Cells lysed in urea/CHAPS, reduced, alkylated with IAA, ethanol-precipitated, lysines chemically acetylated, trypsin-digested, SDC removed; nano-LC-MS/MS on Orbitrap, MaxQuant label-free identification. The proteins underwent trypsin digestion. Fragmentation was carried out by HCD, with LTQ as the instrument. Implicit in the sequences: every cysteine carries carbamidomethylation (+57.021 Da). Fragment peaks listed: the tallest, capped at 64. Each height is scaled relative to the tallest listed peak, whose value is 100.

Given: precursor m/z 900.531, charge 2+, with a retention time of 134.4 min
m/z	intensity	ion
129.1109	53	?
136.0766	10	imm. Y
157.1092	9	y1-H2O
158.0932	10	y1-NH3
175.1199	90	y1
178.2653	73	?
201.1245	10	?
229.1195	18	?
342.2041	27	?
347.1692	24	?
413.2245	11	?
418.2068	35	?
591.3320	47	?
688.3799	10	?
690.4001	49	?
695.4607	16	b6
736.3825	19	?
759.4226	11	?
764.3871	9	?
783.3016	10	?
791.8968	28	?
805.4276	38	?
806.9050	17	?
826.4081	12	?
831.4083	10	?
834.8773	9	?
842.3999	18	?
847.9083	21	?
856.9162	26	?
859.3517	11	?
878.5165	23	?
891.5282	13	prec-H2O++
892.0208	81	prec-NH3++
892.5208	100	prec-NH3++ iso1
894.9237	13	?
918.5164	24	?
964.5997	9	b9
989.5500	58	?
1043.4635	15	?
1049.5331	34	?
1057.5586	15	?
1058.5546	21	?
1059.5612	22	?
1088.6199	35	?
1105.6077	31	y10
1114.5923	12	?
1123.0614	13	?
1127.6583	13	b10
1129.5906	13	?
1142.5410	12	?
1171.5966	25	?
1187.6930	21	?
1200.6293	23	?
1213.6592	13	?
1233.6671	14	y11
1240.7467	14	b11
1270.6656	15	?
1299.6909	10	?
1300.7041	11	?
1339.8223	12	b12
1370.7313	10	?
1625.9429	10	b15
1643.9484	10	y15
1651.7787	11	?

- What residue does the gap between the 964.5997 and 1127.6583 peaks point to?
  With a residue mass of 163.0633, tyrosine (Y) matches the gap of 163.0586.

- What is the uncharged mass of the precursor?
  1799.047 Da, from (m/z − 1.00728) × 2.

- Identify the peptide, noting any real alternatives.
  1) RLALLQPTAYLVNTAR: very high

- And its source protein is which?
  Probable D-2-hydroxyacid dehydrogenase protein (RHE_CH00138, Q2KDX3), residues 231 to 246.

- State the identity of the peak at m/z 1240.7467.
  Peak m/z 1240.7467 -> b11: the first 11 residues (RLALLQPTAYL), charge 1+.